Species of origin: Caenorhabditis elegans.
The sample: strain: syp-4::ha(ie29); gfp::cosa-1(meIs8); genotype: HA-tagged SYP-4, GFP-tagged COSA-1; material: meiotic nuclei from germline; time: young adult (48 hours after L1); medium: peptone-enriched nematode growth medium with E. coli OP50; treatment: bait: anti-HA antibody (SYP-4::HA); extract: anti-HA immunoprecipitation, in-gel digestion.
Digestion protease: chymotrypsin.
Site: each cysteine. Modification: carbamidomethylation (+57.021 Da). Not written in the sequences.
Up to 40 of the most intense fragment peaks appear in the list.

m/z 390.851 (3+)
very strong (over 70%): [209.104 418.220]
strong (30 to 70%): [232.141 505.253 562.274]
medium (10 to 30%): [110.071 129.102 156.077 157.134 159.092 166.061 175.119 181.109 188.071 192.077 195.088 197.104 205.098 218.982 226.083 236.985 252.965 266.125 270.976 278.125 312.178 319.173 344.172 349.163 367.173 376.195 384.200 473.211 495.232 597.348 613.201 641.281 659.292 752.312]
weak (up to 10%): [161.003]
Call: AHGTQNGSGRW, probability 99%
Modifications: none
Elemental formula: C48H71N19O16
Intensity explained: 54%
Bond coverage: 8 of 10
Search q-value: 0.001
Protein match: WD_REPEATS_REGION domain-containing protein (CELE_T02H6.1, A9D0C6)
Measured neutral mass: 1169.531 Da
Peptide ends: one end was not made by the enzyme
Peaks accounted for: 110.071 [H immonium]; 159.092 [W immonium]; 181.109 [a2]; 195.088 [int(HG)]; 205.098 [y1]; 209.104 [b2]; 266.125 [b3]; 344.172 [y2-NH3]; 349.163 [b4-H2O]; 367.173 [b4]; 418.220 [y3]; 473.211 [y9-NH3++]; 495.232 [b5]; 505.253 [y4]; 562.274 [y5]; 659.292 [y6-NH3]